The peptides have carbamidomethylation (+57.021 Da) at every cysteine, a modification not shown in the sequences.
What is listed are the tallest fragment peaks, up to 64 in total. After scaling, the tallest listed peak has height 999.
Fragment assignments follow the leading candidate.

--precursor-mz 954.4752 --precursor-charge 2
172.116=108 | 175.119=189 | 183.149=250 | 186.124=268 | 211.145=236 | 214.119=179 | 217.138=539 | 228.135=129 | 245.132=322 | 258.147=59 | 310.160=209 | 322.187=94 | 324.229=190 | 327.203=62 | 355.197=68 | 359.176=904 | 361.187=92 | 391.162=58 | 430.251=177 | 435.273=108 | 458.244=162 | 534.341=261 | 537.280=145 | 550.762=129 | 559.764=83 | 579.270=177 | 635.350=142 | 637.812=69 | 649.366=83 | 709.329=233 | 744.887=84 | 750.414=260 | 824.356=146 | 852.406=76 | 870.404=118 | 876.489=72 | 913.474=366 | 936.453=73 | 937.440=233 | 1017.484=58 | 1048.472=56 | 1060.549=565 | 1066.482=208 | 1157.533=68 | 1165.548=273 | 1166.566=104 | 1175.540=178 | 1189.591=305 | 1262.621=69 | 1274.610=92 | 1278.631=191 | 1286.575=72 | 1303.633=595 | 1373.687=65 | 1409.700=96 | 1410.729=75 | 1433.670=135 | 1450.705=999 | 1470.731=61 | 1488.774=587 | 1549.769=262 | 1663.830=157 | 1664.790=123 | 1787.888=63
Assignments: 175.119 y1, 186.124 NV-CO internal, 214.119 NV internal, 217.138 a2, 228.135 IN internal, 245.132 b2, 322.187 y2, 327.203 INV internal, 359.176 b3, 361.187 NVF internal, 391.162 FNE internal, 430.251 a4, 435.273 y3, 458.244 b4, 534.341 y4, 649.366 y5, 750.414 y6, 913.474 y7, 1060.549 y8, 1189.591 y9, 1303.633 y10, 1433.670 y11-NH3, 1450.705 y11, 1549.769 y12
Proposed peptide: MINVFNEFYTDVLFR - 99%
Chemical formula: C90H130N20O24S; Calculated mass: 1906.9288 Da; Error: +3.7 ppm; Precursor neutral mass: 1906.936 Da; Order not fixed by the main ion series: M1-I2

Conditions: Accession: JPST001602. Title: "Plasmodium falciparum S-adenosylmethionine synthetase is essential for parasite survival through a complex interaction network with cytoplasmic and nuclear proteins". Conditions of this sample: organism: Plasmodium falciparum; strain: NF54; extract: streptavidin pull-down of biotinylated proteins; method: nanoLC-MS/MS Orbitrap Exploris 480 DDA positive mode. The digest was prepared with trypsin. Fragmentation was carried out by HCD.